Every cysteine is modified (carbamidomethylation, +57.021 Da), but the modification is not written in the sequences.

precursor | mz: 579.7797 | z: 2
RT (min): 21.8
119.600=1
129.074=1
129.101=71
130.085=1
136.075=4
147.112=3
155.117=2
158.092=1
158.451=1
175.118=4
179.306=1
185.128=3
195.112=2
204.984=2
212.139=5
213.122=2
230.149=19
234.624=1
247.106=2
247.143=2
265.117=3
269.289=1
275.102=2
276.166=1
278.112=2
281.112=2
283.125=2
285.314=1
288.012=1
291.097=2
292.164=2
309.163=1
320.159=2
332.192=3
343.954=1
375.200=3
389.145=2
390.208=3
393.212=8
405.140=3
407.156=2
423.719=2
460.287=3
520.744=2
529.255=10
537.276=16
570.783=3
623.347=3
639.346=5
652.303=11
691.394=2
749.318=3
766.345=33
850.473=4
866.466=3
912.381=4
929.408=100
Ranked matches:
1. TKYNDFNTR	high
PTMs: none
Monoisotopic mass: 1157.5465 Da
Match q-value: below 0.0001
From protein: TonB-dependent receptor (Fjoh_0091, A5FNU5)
Taxon: Flavobacterium johnsoniae
Neutral mass: 1157.545 Da
Residues the ladder does not order: none
Assignments: 136.08 -> imm(Y), 158.09 -> y1-NH3, 175.12 -> y1, 212.14 -> b2-H2O, 213.12 -> b2-NH3, 230.15 -> b2, 276.17 -> y2, 278.11 -> internal-YN, 292.16 -> internal-KY, 375.20 -> b3-H2O, 390.21 -> y3, 393.21 -> b3, 520.74 -> y8-NH3^2+, 529.26 -> y8^2+, 537.28 -> y4, 652.30 -> y5, 749.32 -> y6-NH3, 766.35 -> y6, 912.38 -> y7-NH3, 929.41 -> y7

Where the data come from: Origin (species): Flavobacterium johnsoniae UW101. Recorded for this sample: strain: UW101; extract: SDS-PAGE gel bands, trypsin digest. The peptides come from proteins digested with trypsin. MS/MS acquired on Orbitrap Fusion Lumos.